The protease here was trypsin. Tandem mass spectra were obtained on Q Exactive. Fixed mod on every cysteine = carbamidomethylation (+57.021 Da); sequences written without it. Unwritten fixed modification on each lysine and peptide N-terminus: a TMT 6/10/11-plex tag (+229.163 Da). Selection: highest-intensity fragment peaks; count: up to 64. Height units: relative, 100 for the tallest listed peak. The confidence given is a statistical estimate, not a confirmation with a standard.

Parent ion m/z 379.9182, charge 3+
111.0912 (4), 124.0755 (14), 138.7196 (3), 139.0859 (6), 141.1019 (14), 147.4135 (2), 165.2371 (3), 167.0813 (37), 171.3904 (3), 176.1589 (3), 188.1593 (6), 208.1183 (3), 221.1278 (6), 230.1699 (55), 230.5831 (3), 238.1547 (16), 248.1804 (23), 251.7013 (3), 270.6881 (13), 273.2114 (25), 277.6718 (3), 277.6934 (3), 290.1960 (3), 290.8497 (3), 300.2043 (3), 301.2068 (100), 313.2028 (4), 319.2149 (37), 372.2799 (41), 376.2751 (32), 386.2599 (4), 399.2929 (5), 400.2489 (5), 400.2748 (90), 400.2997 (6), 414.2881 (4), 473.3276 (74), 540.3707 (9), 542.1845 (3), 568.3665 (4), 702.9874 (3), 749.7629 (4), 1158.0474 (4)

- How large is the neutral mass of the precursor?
  Neutral mass: 1136.733 Da; formula: (m/z − 1.00728) × 3.

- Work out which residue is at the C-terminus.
  Lysine, K.

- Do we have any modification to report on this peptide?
  No, nothing to report.

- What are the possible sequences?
    APVAPPK (prob. 0.90)
  AVPAPPK (prob. 0.05)
The order of two neighbouring residues is in doubt.

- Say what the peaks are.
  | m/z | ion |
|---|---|
| 230.1699 | whole tag |
| 273.2114 | a1 |
| 301.2068 | b1 |
| 376.2751 | y1 |
| 473.3276 | y2 |
| 540.3707 | a4 |
| 568.3665 | b4 |

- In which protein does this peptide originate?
  Isoform 12 of Titin (TTN, Q8WZ42-12), residues 12163 to 12169.

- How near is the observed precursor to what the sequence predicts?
  Expected m/z 379.9181; deviation +0.4 ppm.

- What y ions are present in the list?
  y1 and y2.